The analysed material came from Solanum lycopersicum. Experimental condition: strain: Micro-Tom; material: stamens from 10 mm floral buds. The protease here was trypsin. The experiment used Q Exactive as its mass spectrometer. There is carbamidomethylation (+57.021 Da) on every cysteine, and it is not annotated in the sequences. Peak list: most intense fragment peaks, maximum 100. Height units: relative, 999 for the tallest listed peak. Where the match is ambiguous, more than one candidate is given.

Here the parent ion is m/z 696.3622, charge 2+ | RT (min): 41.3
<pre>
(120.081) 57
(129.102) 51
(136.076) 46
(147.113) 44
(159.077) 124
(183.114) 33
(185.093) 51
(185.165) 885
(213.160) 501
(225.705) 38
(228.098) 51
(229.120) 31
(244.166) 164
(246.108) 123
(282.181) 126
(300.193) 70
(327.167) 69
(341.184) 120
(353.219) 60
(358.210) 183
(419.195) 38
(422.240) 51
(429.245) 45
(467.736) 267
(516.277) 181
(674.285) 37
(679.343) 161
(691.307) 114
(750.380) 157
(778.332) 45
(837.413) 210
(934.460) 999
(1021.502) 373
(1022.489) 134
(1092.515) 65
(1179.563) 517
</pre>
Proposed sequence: VLSASPSAYSANPK [almost certain, 99%]
Molecular formula: C61H98N16O21
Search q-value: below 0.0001
Protein's organism: Solanum lycopersicum
Observed mass: 1390.710 Da
Residues whose order the peaks leave open: V1-L2
Ion assignments:
147.113: y1
244.166: y2
358.210: y3
429.245: y4
516.277: y5
679.343: y6
750.380: y7
837.413: y8
934.460: y9
467.736: y9 2+
1021.502: y10
1179.563: y12
213.160: b2
300.193: b3
129.102: y1-H2O
341.184: y3-NH3
282.181: b3-H2O
353.219: b4-H2O
185.165: a2
159.077: internal SA
185.093: internal SP
228.098: internal SAS-H2O
246.108: internal SAS
419.195: internal PSAY
136.076: immonium Y